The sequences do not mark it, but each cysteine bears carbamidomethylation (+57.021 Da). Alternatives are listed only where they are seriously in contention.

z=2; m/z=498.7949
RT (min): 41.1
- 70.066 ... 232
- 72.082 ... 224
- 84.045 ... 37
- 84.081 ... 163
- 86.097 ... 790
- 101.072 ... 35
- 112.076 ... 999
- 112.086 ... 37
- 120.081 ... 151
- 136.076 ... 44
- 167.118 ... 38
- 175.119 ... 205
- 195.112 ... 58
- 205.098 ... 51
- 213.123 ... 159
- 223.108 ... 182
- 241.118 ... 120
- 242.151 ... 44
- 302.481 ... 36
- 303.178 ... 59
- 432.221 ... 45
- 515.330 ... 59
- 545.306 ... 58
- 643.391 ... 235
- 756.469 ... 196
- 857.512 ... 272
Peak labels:
175.12	y_1
515.33	y_4
643.39	y_5
756.47	y_6
857.51	y_7
241.12	b_2
223.11	b_2-H2O
112.08	a_1
213.12	a_2
242.15	int IQ
70.07	imm P
72.08	imm V
84.05	imm Q-NH3
86.10	imm L/I
101.07	imm Q
112.09	imm R-NH3
Sequence: [Acetyl]-PTIQQLVR (0.99)
Elemental formula: C44H77N13O13
Bond coverage: 5 of 7
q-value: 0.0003

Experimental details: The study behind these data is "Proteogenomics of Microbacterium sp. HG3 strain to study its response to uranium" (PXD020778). Sample: Microbacterium sp. Conditions of this sample: strain: HG3. Proteins were subjected to digestion with trypsin. Spectra were acquired on Q Exactive HF.